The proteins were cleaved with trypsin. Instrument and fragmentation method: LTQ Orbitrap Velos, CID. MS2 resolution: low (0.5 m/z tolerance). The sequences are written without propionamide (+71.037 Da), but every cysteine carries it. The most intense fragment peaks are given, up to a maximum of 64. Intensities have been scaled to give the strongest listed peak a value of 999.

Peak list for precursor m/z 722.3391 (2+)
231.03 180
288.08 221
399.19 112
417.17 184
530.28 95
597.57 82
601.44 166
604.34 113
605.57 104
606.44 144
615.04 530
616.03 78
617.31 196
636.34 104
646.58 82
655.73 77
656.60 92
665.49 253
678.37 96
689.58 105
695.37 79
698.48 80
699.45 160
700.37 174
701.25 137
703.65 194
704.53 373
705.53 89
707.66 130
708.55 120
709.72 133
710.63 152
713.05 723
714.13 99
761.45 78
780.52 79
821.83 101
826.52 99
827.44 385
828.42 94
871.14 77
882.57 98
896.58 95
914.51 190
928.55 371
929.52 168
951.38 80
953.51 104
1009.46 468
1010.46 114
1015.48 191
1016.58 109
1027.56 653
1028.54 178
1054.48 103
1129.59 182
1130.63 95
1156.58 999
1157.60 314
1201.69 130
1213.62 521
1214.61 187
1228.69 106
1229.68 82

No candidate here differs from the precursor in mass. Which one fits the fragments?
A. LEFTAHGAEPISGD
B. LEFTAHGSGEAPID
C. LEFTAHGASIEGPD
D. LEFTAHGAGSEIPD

C: LEFTAHGASIEGPD. Series b and y, matched ions: 10 for A, 8 for B, 18 for C and 12 for D.

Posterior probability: 99%
Fragment annotation: {"y2+": 231.03, "y3+": 288.08, "y4-H2O+": 399.19, "y4+": 417.17, "y5+": 530.28, "y12++": 601.44, "y6+": 617.31, "b13++": 655.73, "b6+": 699.45, "prec-H2O++": 713.05, "b8+": 827.44, "b8+ isotope": 828.42, "y9+": 882.57, "b9+": 914.51, "y10+": 953.51, "b10-H2O+": 1009.46, "b10-H2O+ isotope": 1010.46, "b10+": 1027.56, "b10+ isotope": 1028.54, "y11+": 1054.48, "b11+": 1156.58, "b11+ isotope": 1157.60, "y12+": 1201.69, "b12+": 1213.62, "b12+ isotope": 1214.61}